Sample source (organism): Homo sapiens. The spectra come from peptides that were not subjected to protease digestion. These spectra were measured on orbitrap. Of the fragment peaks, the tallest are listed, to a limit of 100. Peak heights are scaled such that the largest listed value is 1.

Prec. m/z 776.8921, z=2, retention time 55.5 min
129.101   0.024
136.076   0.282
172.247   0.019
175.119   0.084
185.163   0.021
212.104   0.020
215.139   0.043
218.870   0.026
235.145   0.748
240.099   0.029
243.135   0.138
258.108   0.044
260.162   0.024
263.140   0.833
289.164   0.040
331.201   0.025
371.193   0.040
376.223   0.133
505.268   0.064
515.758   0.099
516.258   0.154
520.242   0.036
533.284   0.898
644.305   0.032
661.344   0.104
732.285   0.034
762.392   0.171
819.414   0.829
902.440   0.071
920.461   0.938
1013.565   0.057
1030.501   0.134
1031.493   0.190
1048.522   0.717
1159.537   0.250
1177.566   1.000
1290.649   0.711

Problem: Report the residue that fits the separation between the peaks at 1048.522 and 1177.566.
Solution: The spacing comes out at 129.044. That corresponds to glutamate (E), residue mass 129.043.

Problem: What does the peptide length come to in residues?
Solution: Length: 13 residues.

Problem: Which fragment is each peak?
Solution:
175.119	y1
289.164	y2
533.284	y4
661.344	y5
762.392	y6
819.414	y7
920.461	y8
1048.522	y9
1177.566	y10
1290.649	y11
263.140	b2
376.223	b3
505.268	b4
516.258	y4-NH3
1030.501	y9-H2O
1031.493	y9-NH3
515.758	y9-H2O^2+
235.145	a2
215.139	internal IE-CO
240.099	internal EQ-H2O
243.135	internal IE
258.108	internal EQ
371.193	internal IEQ
136.076	imm. Y

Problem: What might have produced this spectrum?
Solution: YVIEQTGTQPFNR (very strong)

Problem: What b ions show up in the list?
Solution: b2, b3 and b4.

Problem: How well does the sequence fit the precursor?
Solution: Theoretical m/z 776.8914; mass error +1.0 ppm.

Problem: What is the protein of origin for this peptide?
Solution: Beta-1,4-galactosyltransferase 6 (B4GALT6, Q9UBX8), residues 192 to 204.

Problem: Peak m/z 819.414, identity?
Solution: Peak m/z 819.414 -> y7: the last 7 residues (GTQPFNR), charge 1+.